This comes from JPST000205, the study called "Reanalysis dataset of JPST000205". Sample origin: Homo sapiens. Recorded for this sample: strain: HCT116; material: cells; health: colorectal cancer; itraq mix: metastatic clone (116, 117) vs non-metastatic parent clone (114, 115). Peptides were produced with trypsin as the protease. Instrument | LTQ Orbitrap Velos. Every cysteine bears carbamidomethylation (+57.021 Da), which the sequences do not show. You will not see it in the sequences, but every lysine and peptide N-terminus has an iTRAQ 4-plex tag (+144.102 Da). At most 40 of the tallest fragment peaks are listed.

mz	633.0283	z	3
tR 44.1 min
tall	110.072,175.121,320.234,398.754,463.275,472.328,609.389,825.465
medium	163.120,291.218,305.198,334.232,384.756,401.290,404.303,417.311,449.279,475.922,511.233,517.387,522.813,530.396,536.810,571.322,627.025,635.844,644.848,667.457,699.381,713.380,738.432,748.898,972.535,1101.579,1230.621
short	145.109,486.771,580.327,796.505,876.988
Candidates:
#1 KIHEEFSEHALLR (90%)
Modified residues: only the fixed ones | Chemical formula: C80[13C]6H137N23[15N]2O23 | Calculated mass: 1896.0461 Da | Mass error: +8.9 ppm | Cleavages seen: 11 of 12 | Protein: Exosome complex exonuclease RRP44 (DIS3, Q9Y2L1) | Residues the ladder does not order: none
Fragment annotation: y1 +R 175.12, y3 +LL 401.29, y4 +A 472.33, y5 +H 609.39, y5++ 305.20, y6 +E 738.43, y7 +S 825.47, y8 +F 972.54, y8++ 486.77, y9 +E 1101.58, y10 +E 1230.62, b1 +K 417.31, b2 +I 530.40, b3 +H 667.46, b3++ 334.23, b4 +E 796.51, b4++ 398.75, b5++ +E 463.28, b6++ +F 536.81, b7++ +S 580.33, b8++ +E 644.85, b9++ +H 713.38, b10++ +A 748.90, b7-H2O++ 571.32, b8-H2O++ 635.84, prec-H2O+++ 627.03, imm H 110.07, cleaved tag 145.11